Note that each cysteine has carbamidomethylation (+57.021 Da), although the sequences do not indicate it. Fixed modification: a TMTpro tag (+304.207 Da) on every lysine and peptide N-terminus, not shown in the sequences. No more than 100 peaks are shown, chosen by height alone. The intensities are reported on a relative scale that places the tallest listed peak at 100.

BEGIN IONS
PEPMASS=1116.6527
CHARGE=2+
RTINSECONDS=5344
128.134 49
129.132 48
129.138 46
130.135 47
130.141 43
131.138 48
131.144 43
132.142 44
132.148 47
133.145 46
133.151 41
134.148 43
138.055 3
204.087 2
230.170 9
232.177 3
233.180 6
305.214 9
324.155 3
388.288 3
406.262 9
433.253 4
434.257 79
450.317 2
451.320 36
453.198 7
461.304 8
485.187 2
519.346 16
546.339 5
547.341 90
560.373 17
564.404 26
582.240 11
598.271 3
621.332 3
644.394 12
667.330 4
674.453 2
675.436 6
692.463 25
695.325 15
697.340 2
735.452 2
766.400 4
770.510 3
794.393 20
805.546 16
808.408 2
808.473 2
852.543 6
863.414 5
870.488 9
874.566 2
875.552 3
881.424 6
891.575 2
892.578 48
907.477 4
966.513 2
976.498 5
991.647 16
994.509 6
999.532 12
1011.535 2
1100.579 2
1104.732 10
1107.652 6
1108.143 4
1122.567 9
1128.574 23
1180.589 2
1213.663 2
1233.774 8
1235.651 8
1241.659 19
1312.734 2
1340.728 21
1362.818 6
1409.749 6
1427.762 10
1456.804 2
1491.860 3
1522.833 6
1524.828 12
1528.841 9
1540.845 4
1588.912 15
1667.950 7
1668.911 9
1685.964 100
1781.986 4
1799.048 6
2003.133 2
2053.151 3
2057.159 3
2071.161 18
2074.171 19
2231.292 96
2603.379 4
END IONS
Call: ELPPEEELVSLQLK (prob. 99%)
Modifications: only the fixed ones
Theoretical neutral mass: 2231.2910 Da
Precursor error: -0.1 ppm
Matched intensity: 79%
Cleavages seen: 13 of 13
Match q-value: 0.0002
Observed mass: 2231.291 Da
Order not fixed by the main ion series: none
Annotation: 1685.964 y12, 547.341 b2, 434.257 b1, 128.134 reporter ion, 892.578 y5, 131.138 reporter ion, 129.132 reporter ion, 132.148 reporter ion, 130.135 reporter ion, 133.145 reporter ion, 129.138 reporter ion, 132.142 reporter ion, 134.148 reporter ion, 130.141 reporter ion, 131.144 reporter ion, 133.151 reporter ion, 451.320 y1, 564.404 y2, 692.463 y3, 1128.574 b7, 1340.728 b9, 1241.659 b8, 991.647 y6, 805.546 y4, 519.346 a2, 1588.912 y11, 695.325 internal PPEEEL, 999.532 b6, 644.394 b3, 582.240 internal PPEEE, 1104.732 y7, 1427.762 b10, 406.262 a1, 1668.911 b12, 305.214 whole tag, 870.488 b5, 1233.774 y8, 453.198 internal PPEE, 1667.950 y12-H2O, 1522.833 b11-H2O, 1799.048 y13, 675.436 y3-NH3, 1362.818 y9, 1409.749 b10-H2O, 1107.652 p-H2O++, 1781.986 b13, 1540.845 b11, 1491.860 y10, 324.155 internal PPE, 598.271 internal PEEEL, 875.552 y5-NH3, 1213.663 a8, 485.187 internal PEEE, 674.453 y3-H2O, 1100.579 a7, 1312.734 a9, 697.340 internal PEEELV, 874.566 y5-H2O

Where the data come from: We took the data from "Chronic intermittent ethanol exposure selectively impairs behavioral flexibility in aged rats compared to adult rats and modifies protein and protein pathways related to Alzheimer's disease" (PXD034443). Origin (species): Rattus norvegicus. Conditions of this sample: material: hippocampus; time: aged (70 weeks old at start); tmt mix: ethanol gavage and water gavage rats; fraction: 20. The protease here was trypsin. Instrument of acquisition: Q Exactive HF.